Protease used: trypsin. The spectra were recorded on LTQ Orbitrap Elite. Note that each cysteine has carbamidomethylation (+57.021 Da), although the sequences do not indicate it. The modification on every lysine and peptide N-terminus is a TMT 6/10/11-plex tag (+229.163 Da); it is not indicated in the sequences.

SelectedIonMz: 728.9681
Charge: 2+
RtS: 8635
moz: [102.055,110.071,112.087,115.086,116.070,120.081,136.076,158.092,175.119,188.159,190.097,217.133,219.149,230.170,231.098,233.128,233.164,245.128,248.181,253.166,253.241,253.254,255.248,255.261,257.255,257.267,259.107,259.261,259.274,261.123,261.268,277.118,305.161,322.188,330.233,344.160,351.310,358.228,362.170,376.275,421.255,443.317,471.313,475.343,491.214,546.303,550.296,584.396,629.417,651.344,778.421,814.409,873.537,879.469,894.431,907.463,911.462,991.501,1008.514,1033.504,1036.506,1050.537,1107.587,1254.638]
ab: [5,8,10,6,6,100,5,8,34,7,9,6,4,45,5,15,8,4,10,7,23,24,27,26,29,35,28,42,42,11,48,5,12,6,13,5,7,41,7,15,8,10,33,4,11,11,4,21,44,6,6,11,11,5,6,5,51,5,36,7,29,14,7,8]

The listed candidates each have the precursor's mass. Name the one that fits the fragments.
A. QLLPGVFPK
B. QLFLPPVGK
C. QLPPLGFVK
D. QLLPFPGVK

Which one? D, QLLPFPGVK.

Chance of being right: 99%
Peaks accounted for:
120.081 → Imm-F
230.170 → whole tag
330.233 → a1
358.228 → b1
376.275 → y1
443.317 → a2
471.313 → b2
475.343 → y2
584.396 → b3
629.417 → y4
873.537 → y6